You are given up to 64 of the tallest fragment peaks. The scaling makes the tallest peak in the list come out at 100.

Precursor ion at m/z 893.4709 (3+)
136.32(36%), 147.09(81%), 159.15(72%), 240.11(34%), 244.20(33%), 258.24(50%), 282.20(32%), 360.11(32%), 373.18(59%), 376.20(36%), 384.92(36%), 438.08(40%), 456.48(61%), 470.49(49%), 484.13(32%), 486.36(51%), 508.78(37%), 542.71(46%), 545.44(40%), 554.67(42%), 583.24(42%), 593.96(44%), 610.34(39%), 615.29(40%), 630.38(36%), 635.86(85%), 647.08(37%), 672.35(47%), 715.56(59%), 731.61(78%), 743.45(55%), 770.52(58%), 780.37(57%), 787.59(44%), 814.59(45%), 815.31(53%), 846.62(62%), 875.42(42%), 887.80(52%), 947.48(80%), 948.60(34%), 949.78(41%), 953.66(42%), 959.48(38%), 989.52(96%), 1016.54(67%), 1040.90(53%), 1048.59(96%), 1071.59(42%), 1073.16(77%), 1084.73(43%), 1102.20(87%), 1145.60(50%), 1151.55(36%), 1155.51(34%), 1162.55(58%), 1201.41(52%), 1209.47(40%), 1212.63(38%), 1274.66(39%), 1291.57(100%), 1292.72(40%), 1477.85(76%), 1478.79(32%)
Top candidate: DEKELVTSSIVSVENTTDSSAILIK
Assignment confidence: 0.99
Modifications: none | Mass error: -0.0 ppm | Explained intensity: 33% | Backbone bonds with an ion: 12 of 24 | Source protein: Titin isoform X1 (ttn.1, A0AC58GHJ4) | Location: 21252-21276 | Organism: Danio rerio | Measured neutral mass: 2677.391 Da | Order taken from the database: D1-L5, V6-T7, I10-V11, S12-V13, S19-A21
Labelled peaks:
  147.09 y1
  373.18 y3 or b3
  486.36 y4
  615.29 b5
  731.61 y7
  815.31 b7
  846.62 y8
  887.80 precursor-H2O^3+
  947.48 y9
  948.60 y9 isotope
  989.52 b9
  1048.59 y10
  1162.55 y11
  1291.57 y12
  1292.72 y12 isotope
  1477.85 y14
  1478.79 y14 isotope

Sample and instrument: The sample is from Danio rerio. Sample details: material: extracellular vesicles. Enzymatic digestion was performed using trypsin. Mass spectrometer: LTQ Orbitrap. Fragmentation method: HCD. The fragment scans are low resolution (about ±0.5 m/z).